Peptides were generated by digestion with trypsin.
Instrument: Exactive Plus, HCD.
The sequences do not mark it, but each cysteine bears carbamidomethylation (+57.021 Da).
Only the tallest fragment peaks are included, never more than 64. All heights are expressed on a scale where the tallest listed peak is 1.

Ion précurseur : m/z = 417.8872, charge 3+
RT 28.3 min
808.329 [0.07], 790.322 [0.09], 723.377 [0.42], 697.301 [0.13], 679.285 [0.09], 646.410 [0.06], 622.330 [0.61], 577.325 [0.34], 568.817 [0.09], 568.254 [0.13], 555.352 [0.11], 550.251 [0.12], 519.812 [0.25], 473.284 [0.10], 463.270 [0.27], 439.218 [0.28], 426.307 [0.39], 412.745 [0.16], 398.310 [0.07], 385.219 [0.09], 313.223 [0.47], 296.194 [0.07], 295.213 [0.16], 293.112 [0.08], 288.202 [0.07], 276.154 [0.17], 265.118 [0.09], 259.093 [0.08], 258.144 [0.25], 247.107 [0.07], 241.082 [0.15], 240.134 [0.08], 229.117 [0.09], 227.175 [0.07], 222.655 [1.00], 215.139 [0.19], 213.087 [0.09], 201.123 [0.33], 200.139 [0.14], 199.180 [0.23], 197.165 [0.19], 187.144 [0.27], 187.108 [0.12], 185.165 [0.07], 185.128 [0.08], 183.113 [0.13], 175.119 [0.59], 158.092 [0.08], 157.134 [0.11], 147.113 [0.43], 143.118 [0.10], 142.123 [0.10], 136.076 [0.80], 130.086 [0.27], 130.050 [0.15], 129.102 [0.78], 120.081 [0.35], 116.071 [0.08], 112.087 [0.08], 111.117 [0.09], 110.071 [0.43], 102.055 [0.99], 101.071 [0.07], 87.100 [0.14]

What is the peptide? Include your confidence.
1) KAILEEEYEK: 99%

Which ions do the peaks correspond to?
102.055 is imm E, 129.102 is y1-H2O+, 130.086 is y1-NH3+, 136.076 is imm Y, 147.113 is y1+, 183.113 is b2-NH3+, 200.139 is b2+, 258.144 is y2-H2O+, 276.154 is y2+, 295.213 is b3-H2O+, 296.194 is b3-NH3+, 313.223 is b3+, 398.310 is a4+, 426.307 is b4+, 439.218 is y3+, 550.251 is y4-H2O+, 555.352 is b5+, 697.301 is y5+, 808.329 is y6-H2O+

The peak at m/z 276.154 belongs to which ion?
The peak at m/z 276.154 is assigned to y2+, which represents the last 2 residues (EK), charge 1+.

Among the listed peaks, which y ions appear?
y1, y2, y3 and y5.

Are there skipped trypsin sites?
1: after K1.

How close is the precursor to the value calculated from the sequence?
The m/z calculates to 417.8871, so the error is +0.3 ppm.